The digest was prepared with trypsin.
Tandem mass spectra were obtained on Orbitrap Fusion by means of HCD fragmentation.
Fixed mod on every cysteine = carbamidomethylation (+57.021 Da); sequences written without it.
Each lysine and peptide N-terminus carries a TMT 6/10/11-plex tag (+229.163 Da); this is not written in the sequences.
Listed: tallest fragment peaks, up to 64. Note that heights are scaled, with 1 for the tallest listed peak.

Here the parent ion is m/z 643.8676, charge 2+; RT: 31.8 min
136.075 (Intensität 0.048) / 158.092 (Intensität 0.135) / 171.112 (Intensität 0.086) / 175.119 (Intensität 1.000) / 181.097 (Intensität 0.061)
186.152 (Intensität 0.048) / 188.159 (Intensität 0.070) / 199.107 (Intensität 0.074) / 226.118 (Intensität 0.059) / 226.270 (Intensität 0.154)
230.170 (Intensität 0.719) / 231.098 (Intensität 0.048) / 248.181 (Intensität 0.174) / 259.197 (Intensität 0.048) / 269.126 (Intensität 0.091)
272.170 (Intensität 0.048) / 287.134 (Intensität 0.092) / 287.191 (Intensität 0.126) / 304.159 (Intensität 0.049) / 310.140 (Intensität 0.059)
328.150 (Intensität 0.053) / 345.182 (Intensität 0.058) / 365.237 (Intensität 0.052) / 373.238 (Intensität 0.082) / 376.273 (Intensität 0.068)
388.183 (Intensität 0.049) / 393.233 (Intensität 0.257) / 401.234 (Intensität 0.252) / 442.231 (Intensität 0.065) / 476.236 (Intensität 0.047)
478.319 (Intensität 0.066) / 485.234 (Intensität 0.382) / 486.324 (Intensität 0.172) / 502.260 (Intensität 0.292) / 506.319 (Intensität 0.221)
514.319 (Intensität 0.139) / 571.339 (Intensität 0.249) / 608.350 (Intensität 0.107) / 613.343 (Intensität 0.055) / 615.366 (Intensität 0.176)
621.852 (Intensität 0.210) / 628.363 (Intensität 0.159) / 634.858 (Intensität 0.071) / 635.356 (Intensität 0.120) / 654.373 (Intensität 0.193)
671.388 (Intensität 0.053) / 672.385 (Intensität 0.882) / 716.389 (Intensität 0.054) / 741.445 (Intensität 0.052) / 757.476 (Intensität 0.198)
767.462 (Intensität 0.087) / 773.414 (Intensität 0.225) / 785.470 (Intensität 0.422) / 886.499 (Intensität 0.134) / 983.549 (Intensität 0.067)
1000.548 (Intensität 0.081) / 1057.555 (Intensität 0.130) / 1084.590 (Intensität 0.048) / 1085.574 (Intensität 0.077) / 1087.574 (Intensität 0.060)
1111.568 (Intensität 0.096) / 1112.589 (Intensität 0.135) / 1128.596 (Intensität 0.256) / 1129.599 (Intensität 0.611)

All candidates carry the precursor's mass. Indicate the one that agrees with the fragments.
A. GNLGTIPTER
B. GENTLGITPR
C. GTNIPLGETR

Answer A: GNLGTIPTER. The number of matched b and y ions is 13 for A, 4 for B and 5 for C.

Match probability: 99%
Annotation: y1-NH3+ 158.092, internal LG 171.112, y1+ 175.119, internal PT-H2O 181.097, internal PT 199.107, tag ion 230.170, internal TE 231.098, a1+ 259.197, y2-NH3+ 287.134, b1+ 287.191, y2+ 304.159, internal PTE-H2O 310.140, internal PTE 328.150, a2+ 373.238, y3-NH3+ 388.183, b2+ 401.234, y4-NH3+ 485.234, a3+ 486.324, y4+ 502.260, b3+ 514.319, b4+ 571.339, p-H2O++ 634.858, p-NH3++ 635.356, b5-H2O+ 654.373, b5+ 672.385, y6+ 716.389, a6+ 757.476, b6-H2O+ 767.462, y7+ 773.414, b6+ 785.470, y8+ 886.499, y9+ 1000.548